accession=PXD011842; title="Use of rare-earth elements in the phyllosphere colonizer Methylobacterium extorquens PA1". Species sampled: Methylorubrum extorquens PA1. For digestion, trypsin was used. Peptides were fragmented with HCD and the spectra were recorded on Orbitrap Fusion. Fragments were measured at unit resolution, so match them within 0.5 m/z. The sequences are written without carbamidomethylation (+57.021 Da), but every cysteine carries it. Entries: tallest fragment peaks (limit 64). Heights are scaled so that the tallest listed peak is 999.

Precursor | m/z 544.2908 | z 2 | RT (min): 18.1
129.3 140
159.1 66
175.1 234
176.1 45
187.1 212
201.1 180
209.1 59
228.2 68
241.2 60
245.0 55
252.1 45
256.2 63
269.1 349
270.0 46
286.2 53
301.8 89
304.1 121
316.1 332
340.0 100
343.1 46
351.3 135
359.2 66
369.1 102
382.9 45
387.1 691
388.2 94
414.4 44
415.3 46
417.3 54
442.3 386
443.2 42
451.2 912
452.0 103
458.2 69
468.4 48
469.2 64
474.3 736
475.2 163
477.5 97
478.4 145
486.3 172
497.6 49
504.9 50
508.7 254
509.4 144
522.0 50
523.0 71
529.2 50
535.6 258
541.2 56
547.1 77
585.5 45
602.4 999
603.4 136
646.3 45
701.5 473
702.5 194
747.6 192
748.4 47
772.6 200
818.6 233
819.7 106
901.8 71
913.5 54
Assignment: ADEAVKGLER
Confidence in the match: confident
Modifications: none
Calculated mass: 1086.5669 Da
Error: +0.1 ppm
Share of listed intensity explained: 70%
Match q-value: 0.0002
Peak assignments: 175.1 y1 | 304.1 y2 | 417.3 y3 | 474.3 y4 | 602.4 y5 | 301.8 y5++ | 701.5 y6 | 351.3 y6++ | 772.6 y7 | 451.2 y8++ | 508.7 y9++ | 187.1 b2 | 316.1 b3 | 387.1 b4 | 486.3 b5 | 913.5 b9 | 286.2 y2-H2O | 442.3 y8-H2O++ | 369.1 b4-H2O | 159.1 a2 | 359.2 a4 | 458.2 a5 | 535.6 prec-H2O++ | 388.2 b4 iso1 | 475.2 y4 iso1 | 603.4 y5 iso1 | 702.5 y6 iso1